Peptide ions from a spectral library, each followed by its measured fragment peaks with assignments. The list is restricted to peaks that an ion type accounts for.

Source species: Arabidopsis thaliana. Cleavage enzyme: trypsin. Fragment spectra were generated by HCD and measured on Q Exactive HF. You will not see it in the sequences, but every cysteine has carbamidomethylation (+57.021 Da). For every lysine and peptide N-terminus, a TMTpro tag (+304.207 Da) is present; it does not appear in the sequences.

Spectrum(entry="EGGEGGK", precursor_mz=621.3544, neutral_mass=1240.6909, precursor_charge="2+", mass_to_charge=[305.214, 406.262, 434.257, 451.320, 463.283, 491.278, 508.341, 548.299, 565.364, 612.347, 612.842, 677.342, 694.410, 751.426, 763.393, 791.382, 808.452], rel=[64, 10, 45, 100, 12, 27, 11, 8, 88, 11, 11, 58, 11, 29, 9, 47, 12], ion=["tag ion", "a(1)", "b(1)", "y(1)", "a(2)", "b(2)", "y(2)", "b(3)", "y(3)", "p-H2O^2", "p-NH3^2", "b(4)", "y(4)", "y(5)", "a(6)", "b(6)", "y(6)"])
Match probability: 99%

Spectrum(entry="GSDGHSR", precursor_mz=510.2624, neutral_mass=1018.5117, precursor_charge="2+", mass_to_charge=[110.072, 112.087, 157.109, 158.092, 175.119, 244.140, 245.125, 262.151, 264.109, 282.119, 305.215, 362.236, 379.692, 382.183, 399.210, 414.205, 423.207, 438.221, 439.204, 456.231, 501.257, 501.751, 554.232, 564.295, 571.257, 621.316, 658.290, 730.382, 758.376], rel=[27, 8, 1, 5, 37, 1, 3, 7, 2, 3, 2, 2, 5, 5, 4, 2, 4, 4, 7, 100, 5, 7, 3, 22, 2, 17, 2, 3, 4], ion=["H immonium", "R-NH3 immonium", "y(1)-H2O", "y(1)-NH3", "y(1)", "y(2)-H2O", "y(2)-NH3", "y(2)", "int GHS-H2O", "int GHS", "tag ion", "b(1)", "b(5)^2", "y(3)-NH3", "y(3)", "b(6)-H2O^2", "b(6)^2", "y(4)-H2O", "y(4)-NH3", "y(4)", "p-H2O^2", "p-NH3^2", "y(5)-NH3", "b(3)", "y(5)", "b(4)", "y(6)", "a(5)", "b(5)"])
Match probability: 99%

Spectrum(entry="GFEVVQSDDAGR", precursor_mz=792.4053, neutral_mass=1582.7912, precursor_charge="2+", mass_to_charge=[101.071, 102.055, 112.087, 120.081, 158.093, 175.119, 215.114, 286.151, 303.177, 305.214, 362.235, 418.204, 509.303, 620.265, 638.346, 737.416, 836.484, 847.397, 946.457], rel=[7, 10, 14, 9, 20, 78, 8, 7, 100, 63, 10, 58, 9, 9, 31, 24, 16, 7, 18], ion=["Q immonium", "E immonium", "R-NH3 immonium", "F immonium", "y(1)-NH3", "y(1)", "y(2)-NH3", "y(3)-NH3", "y(3)", "tag ion", "b(1)", "y(4)", "b(2)", "y(6)", "b(3)", "b(4)", "b(5)", "y(8)", "y(9)"])
Match probability: 99%

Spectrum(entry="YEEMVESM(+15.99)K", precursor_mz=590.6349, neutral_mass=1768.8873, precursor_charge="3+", mass_to_charge=[102.056, 104.053, 136.076, 305.215, 451.320, 468.278, 597.320, 621.389, 685.387, 698.369, 726.363, 750.437, 814.426, 829.406, 857.403], rel=[22, 20, 36, 27, 100, 10, 13, 12, 9, 8, 63, 7, 4, 6, 34], ion=["E immonium", "M immonium", "Y immonium", "tag ion", "y(1)", "b(1)", "b(2)", "y(3)-CH4SO", "y(3)", "a(3)", "b(3)", "y(4)-CH4SO", "y(4)", "a(4)", "b(4)"])
Match probability: 98%

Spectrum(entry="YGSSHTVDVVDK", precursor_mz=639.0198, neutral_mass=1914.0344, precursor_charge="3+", mass_to_charge=[110.072, 136.076, 173.129, 187.108, 197.104, 201.124, 215.103, 221.104, 225.098, 239.114, 305.214, 316.150, 326.146, 409.709, 418.715, 451.320, 453.208, 460.233, 468.278, 469.239, 509.769, 518.773, 525.299, 566.348, 567.280, 576.287, 584.336, 594.322, 612.331, 665.416, 671.369, 681.353, 699.363, 764.483, 808.428, 836.420, 879.512, 1079.632], rel=[100, 15, 6, 3, 3, 4, 2, 3, 3, 3, 21, 5, 3, 7, 20, 51, 2, 36, 7, 27, 3, 2, 5, 29, 19, 34, 3, 3, 16, 22, 10, 15, 52, 8, 4, 4, 14, 2], ion=["H immonium", "Y immonium", "int TV-CO", "int VD-CO", "int SH-CO", "int TV", "int VD", "int HT-H2O", "int SH", "int HT", "tag ion", "int TVD", "int SHT", "b(5)-H2O^2", "b(5)^2", "y(1)", "int HTVD", "b(6)-H2O^2", "b(1)", "b(6)^2", "b(7)-H2O^2", "b(7)^2", "b(2)", "y(2)", "b(8)-H2O^2", "b(8)^2", "a(3)", "b(3)-H2O", "b(3)", "y(3)", "a(4)", "b(4)-H2O", "b(4)", "y(4)", "a(5)", "b(5)", "y(5)", "y(7)"])
Match probability: 99%